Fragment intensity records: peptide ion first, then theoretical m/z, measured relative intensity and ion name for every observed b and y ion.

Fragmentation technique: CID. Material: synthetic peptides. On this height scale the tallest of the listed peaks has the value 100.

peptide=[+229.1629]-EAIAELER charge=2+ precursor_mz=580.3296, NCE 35
175.119 18 y1
304.162 2 y2
359.213 19 b1
417.246 55 y3
430.250 20 b2
543.334 30 b3
546.288 4 y4
614.371 30 b4
617.325 17 y5
730.409 13 y6
743.414 100 b5
801.446 34 y7
856.498 33 b6
985.540 58 b7

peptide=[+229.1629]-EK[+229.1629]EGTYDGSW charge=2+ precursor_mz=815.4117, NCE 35
359.213 3 b1
502.295 3 b5(2+)
583.827 6 b6(2+)
627.241 1 y5
641.340 100 b7(2+)
669.851 10 b8(2+)
713.367 27 b9(2+)
716.471 2 b2
785.310 2 y7
845.513 3 b3
902.535 1 b4
1003.582 2 b5
1166.646 1 b6
1271.611 2 y9
1281.673 1 b7

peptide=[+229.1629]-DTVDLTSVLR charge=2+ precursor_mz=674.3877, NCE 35
288.203 6 y2
344.721 3 y6(2+)
345.197 34 b1
387.271 5 y3
402.235 13 y7(2+)
446.245 7 b2
474.303 5 y4
502.293 1 y9(2+)
545.313 10 b3
575.351 6 y5
660.340 100 b4
688.435 97 y6
773.424 9 b5
803.462 9 y7
874.472 6 b6
902.531 9 y8
961.504 9 b7
1003.578 20 y9
1060.572 15 b8
1173.656 21 b9

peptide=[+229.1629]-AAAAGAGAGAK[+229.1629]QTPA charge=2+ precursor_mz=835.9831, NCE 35
301.207 5 b1
372.244 7 b2
416.214 2 y4
443.282 16 b3
486.787 3 y8(2+)
514.319 17 b4
628.380 11 b11(2+)
642.377 11 b6
692.409 37 b12(2+)
699.399 1 b7
742.933 100 b13(2+)
770.436 18 b8
773.472 5 y5
791.459 17 b14(2+)
898.494 3 b10
901.530 8 y7
1029.589 9 y9
1157.648 12 y11
1228.685 13 y12
1255.752 2 b11
1299.722 8 y13
1370.759 5 y14
1383.811 2 b12

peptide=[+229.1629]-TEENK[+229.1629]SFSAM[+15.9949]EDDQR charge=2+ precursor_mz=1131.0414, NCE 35
418.204 25 y3
589.303 25 b3
1060.604 50 b5
1843.878 50 b12
1958.905 100 b13

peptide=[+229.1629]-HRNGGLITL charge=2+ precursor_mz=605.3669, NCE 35
233.150 10 y2
347.701 1 b4(2+)
376.212 10 b5(2+)
432.754 69 b6(2+)
489.296 100 b7(2+)
516.339 3 y5
523.330 7 b2
539.820 52 b8(2+)
573.361 14 y6
637.373 1 b3
751.416 4 b5
843.505 10 y8
864.500 23 b6
977.584 20 b7

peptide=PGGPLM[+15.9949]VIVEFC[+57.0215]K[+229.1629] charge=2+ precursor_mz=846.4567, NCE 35
309.156 2 b4
376.276 37 y1
422.240 13 b5
536.306 34 y2
562.323 2 y7(2+)
569.275 14 b6
635.840 2 y8(2+)
668.344 31 b7
683.375 61 y3
692.383 9 y9(2+)
740.909 6 y10(2+)
769.420 24 y11(2+)
781.428 37 b8
812.417 85 y4
880.496 22 b9
911.486 100 y5
1009.539 14 b10
1024.570 92 y6
1123.638 47 y7
1156.607 6 b11
1270.674 8 y8
1316.638 18 b12
1383.758 1 y9
1537.832 14 y11

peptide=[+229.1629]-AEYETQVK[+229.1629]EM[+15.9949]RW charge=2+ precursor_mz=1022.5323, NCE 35
722.356 33 b4
920.487 100 b11(2+)
951.462 33 b6
1536.831 67 b9

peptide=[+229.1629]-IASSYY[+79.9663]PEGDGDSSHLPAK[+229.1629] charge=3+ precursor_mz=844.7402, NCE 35
343.254 4 b1
376.276 40 y1
397.758 4 y5(2+)
414.291 4 b2
441.274 2 y6(2+)
447.313 7 y2
484.790 5 y7(2+)
501.323 9 b3
542.303 1 y8(2+)
544.366 100 y3
570.814 26 y9(2+)
588.355 9 b4
628.328 4 y10(2+)
656.838 10 y11(2+)
657.450 28 y4
721.360 13 y12(2+)
751.419 13 b5
769.886 19 y13(2+)
794.509 24 y5
881.541 4 y6
891.401 5 y14(2+)
938.385 30 b15(2+)
968.573 3 y7
972.933 10 y15(2+)
994.448 53 b6
1016.449 8 y16(2+)
1043.454 4 b17(2+)
1059.965 3 y17(2+)
1078.972 8 b18(2+)
1083.600 6 y8
1095.483 9 y18(2+)
1140.621 9 y9
1220.544 7 b8
1277.565 3 b9
1312.669 6 y11
1392.592 9 b10
1441.712 2 y12
1449.614 1 b11
1564.641 6 b12

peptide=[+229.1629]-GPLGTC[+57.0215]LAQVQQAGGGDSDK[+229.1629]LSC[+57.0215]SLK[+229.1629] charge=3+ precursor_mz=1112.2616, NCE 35
376.276 17 y1
489.360 4 y2
497.328 5 b3
554.350 5 b4
576.392 6 y3
647.402 100 y7(2+)
655.398 9 b5
704.915 1 y8(2+)
736.422 8 y4
748.431 80 y9(2+)
805.945 12 y10(2+)
815.428 15 b6
823.455 19 y5
891.477 21 y13(2+)
926.996 19 y14(2+)
928.512 14 b7
936.539 9 y6
999.549 21 b8
1055.054 26 y16(2+)
1104.588 2 y17(2+)
1127.608 25 b9
1168.618 17 y18(2+)
1200.123 13 b20(2+)
1204.136 26 y19(2+)
1226.677 24 b10
1256.665 12 b21(2+)
1293.797 13 y7
1300.181 6 b22(2+)
1340.694 22 y21(2+)
1354.735 21 b11
1380.197 7 b23(2+)
1391.217 18 y22(2+)
1408.823 5 y8
1419.728 9 y23(2+)
1423.713 8 b24(2+)
1476.270 3 y24(2+)
1480.255 18 b25(2+)
1482.794 13 b12
1495.855 13 y9
1524.797 6 y25(2+)
1553.831 32 b13
1610.852 11 b14
1667.874 7 b15
1724.895 9 b16
1781.947 15 y13
1839.922 38 b17
1852.984 7 y14
1981.042 2 y15

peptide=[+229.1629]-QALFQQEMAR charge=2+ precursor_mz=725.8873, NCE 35
246.156 5 y2
317.652 5 y5(2+)
358.229 46 b1
377.197 31 y3
429.266 42 b2
455.216 5 y7(2+)
506.239 11 y4
542.350 99 b3
634.298 18 y5
689.418 72 b4
762.356 25 y6
817.477 48 b5
909.425 61 y7
945.536 28 b6
1022.509 44 y8
1074.578 69 b7
1093.546 100 y9
1205.619 27 b8
1276.656 42 b9

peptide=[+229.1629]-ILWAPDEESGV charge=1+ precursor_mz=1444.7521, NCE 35
456.338 20 b2
642.418 52 b3
713.455 100 b4
732.305 24 y7
803.342 12 y8
810.508 1 b5
925.534 43 b6
989.421 9 y9
1054.577 25 b7
1102.505 9 y10
1183.620 45 b8
1270.652 24 b9
1327.673 19 b10

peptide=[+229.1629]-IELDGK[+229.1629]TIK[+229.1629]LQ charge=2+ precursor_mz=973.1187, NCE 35
343.254 5 b1
472.297 12 b2
557.847 2 b6(2+)
585.381 4 b3
608.371 1 b7(2+)
617.418 9 y3
623.418 55 y7(2+)
664.913 3 b8(2+)
680.932 2 y8(2+)
700.408 55 b4
730.502 10 y4
737.474 9 y9(2+)
757.429 5 b5
801.995 7 y10(2+)
831.550 8 y5
843.542 70 b9(2+)
900.084 100 b10(2+)
1114.687 6 b6
1188.808 2 y6
1215.735 4 b7
1245.829 49 y7
1328.819 8 b8
1360.856 5 y8
1473.940 5 y9
1602.983 4 y10